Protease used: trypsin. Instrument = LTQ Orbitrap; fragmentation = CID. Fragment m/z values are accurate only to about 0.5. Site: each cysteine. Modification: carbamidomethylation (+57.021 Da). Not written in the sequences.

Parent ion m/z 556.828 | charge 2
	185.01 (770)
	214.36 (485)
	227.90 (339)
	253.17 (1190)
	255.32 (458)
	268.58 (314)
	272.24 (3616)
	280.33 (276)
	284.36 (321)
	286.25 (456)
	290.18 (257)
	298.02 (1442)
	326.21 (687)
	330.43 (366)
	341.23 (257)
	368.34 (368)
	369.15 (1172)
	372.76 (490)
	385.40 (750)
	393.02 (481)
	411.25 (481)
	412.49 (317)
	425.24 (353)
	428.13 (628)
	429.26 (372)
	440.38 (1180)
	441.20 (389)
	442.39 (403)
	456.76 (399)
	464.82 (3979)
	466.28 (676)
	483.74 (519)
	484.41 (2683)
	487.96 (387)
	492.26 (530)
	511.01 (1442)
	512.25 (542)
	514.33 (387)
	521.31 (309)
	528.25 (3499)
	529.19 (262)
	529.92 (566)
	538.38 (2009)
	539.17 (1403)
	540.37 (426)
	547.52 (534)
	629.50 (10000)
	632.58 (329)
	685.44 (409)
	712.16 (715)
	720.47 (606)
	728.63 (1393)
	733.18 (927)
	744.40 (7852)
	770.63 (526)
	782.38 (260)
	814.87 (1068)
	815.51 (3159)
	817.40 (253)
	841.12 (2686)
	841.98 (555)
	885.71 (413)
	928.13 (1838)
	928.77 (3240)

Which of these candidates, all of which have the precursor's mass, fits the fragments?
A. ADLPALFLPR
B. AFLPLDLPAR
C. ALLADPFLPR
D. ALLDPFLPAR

(C)
Matching the b and y ions to the spectrum gives 5 for A, 5 for B, 15 for C and 8 for D.

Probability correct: 99%
Peak assignments:
y2 272.24
b3-18 280.33
b3 298.02
a4 341.23
y3-17 368.34
b4 369.15
y3 385.40
y8^2 464.82
b5-18 466.28
b5 484.41
y4-18 514.33
y5 629.50
b7 728.63
y6 744.40
y7 815.51
y8 928.77